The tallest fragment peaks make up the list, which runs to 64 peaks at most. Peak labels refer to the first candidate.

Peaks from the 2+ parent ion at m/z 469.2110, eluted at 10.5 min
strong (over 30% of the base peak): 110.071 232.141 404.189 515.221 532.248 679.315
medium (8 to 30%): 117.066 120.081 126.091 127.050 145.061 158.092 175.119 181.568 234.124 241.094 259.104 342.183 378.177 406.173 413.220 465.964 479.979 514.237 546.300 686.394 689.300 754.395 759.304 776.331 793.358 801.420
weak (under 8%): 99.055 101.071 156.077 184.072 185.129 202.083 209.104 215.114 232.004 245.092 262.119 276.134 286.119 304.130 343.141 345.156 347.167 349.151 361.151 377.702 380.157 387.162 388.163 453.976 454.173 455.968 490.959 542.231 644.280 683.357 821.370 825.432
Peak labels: [(175.12, "y1 +R"), (232.14, "y2 +G"), (347.17, "y3 +D"), (404.19, "y4 +G"), (532.25, "y5 +Q"), (679.32, "y6 +F"), (793.36, "y7 +N"), (145.06, "b2 +GS"), (259.10, "b3 +N"), (406.17, "b4 +F"), (158.09, "y1-NH3"), (215.11, "y2-NH3"), (387.16, "y4-NH3"), (514.24, "y5-H2O"), (515.22, "y5-NH3"), (776.33, "y7-NH3"), (127.05, "b2-H2O"), (241.09, "b3-H2O"), (388.16, "b4-H2O"), (117.07, "a2"), (378.18, "a4"), (184.07, "int(SN-H2O)"), (202.08, "int(SN)"), (234.12, "int(NF-CO)"), (262.12, "int(NF)"), (276.13, "int(FQ)"), (349.15, "int(SNF)"), (101.07, "imm(Q)"), (120.08, "imm(F)")]
Likeliest peptide: GSNFQGDGR
Reliability: 99%
Runners-up: none in contention
Share of listed intensity explained: 65% | Bonds covered: 7 of 8 | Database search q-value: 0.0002 | Protein: Eukaryotic translation initiation factor 4B (TIF3, P34167) | Residues the ladder does not order: G1-S2

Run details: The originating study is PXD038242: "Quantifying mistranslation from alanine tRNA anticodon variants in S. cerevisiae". The origin of the sample is Saccharomyces cerevisiae. Experimental condition: material: cells; medium: medium lacking leucine and uracil. Digestion of the proteins employed trypsin. The instrument in this experiment was Orbitrap Eclipse; ions were fragmented by HCD.